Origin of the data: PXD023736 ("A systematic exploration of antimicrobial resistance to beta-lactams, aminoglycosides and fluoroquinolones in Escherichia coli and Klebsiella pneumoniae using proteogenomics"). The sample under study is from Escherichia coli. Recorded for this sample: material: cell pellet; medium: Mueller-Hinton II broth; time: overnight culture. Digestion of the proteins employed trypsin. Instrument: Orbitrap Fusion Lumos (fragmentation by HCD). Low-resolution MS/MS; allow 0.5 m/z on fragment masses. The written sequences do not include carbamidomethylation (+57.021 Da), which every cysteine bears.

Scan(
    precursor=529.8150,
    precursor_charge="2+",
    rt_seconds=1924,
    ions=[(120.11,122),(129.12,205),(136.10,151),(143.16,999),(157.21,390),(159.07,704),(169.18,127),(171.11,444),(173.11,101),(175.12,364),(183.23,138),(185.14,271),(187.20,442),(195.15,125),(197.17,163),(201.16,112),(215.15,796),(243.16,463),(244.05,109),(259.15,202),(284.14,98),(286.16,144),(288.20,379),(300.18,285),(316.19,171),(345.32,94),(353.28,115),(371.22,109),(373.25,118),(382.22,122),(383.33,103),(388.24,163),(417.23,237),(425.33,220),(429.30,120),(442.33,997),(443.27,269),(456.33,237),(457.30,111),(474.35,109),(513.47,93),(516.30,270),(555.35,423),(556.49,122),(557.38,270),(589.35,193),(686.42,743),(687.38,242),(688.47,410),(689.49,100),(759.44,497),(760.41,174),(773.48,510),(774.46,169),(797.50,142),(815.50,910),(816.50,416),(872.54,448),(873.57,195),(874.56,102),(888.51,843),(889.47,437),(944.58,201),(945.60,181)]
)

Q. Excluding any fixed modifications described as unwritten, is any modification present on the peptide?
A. No reportable modification.

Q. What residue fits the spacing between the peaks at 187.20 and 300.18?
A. The observed gap, 112.98, agrees with the residue mass of leucine or isoleucine (L/I), 113.08.

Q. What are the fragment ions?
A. 474.35 [y4], 589.35 [y5 +D], 688.47 [y6 +V], 759.44 [y7 +A], 872.54 [y8 +L], 187.20 [b2 +SV], 300.18 [b3 +L], 371.22 [b4 +A], 201.16 [y2-H2O], 456.33 [y4-H2O], 169.18 [b2-H2O], 353.28 [b4-H2O], 159.07 [a2], 557.38 [a6], 689.49 [y6 isotope], 760.41 [y7 isotope], 873.57 [y8 isotope]

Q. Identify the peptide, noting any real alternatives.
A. SVLAVDRVTV
How sure: 99%

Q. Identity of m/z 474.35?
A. What appears at m/z 474.35 is y4, namely the last 4 residues (RVTV), charge 1+.

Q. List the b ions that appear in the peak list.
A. b2, b3 and b4.

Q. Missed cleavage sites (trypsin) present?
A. The enzyme failed to cut after R7, giving a count of 1.

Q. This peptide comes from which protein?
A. ATP-dependent dethiobiotin synthetase BioD 2 (bioD2, P0A6F0), residues 222 to 231.